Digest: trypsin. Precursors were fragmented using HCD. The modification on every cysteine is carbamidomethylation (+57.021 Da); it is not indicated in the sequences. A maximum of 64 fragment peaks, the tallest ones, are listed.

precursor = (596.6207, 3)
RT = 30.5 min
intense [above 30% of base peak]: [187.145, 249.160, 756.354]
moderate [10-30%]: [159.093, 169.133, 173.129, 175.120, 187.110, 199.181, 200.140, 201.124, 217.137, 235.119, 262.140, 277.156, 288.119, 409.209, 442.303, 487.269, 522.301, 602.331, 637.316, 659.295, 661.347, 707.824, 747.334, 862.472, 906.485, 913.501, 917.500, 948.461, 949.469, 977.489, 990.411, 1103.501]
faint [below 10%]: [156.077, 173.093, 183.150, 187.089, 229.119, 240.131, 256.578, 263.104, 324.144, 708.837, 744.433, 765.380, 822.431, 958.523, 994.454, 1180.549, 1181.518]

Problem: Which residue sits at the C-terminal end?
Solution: K, that is, lysine.

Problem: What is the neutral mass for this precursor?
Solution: It comes to 1786.840 Da, via (m/z − 1.00728) × 3.

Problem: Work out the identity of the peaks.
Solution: 262.140 [y2 +DK], 409.209 [y3 +F], 522.301 [y4 +L], 637.316 [y5 +D], 765.380 [y6 +Q], 994.454 [y8 +ND], 1180.549 [y9 +W], 659.295 [y10++ +H], 707.824 [y11++ +P], 756.354 [y12++ +P], 277.156 [b2 +YL], 747.334 [y12-H2O++], 249.160 [a2], 159.093 [immonium W]

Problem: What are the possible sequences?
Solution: YLPPHWNDQDLFDK (high, 99%)

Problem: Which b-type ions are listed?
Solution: b2.

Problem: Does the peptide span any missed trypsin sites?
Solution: None present.

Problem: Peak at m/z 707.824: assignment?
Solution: What appears at m/z 707.824 is y11++, namely the last 11 residues (PHWNDQDLFDK), charge 2+.

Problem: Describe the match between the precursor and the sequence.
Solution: Since the calculated m/z is 596.6178, the error works out to +4.9 ppm.